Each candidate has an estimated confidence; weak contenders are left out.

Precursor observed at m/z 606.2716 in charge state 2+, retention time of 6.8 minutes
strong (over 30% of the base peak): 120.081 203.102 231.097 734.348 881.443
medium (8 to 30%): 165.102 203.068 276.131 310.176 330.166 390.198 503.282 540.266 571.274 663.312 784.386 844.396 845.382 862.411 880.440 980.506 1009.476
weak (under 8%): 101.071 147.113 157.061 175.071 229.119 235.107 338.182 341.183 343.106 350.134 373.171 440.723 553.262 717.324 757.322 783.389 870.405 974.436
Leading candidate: SDFQAC(+57.02)LNEK
Est. probability: 0.99
Precursor error: -0.2 ppm | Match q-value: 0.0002
Matched peaks:
immonium Q 101.071
immonium F 120.081
y1 147.113
a2 175.071
b2 203.068
b3 350.134
y3-NH3 373.171
y3 390.198
y4 503.282
y5 663.312
y6-NH3 717.324
y6 734.348
y7-H2O 844.396
y7-NH3 845.382
y7 862.411
y8 1009.476
Apparently also in the isolation window: TEVPGSVTEYK, 2+, precursor 605.30. Ions: b2 231.097, y2 310.176, b3 330.166, y4 540.266, b6 571.274, y7 783.389, y8 880.440

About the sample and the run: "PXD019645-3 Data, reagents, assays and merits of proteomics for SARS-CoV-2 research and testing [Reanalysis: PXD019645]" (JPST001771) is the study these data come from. Conditions of this sample: material: cells. The enzyme used for digestion was trypsin. Analysis was carried out on Orbitrap Fusion Lumos.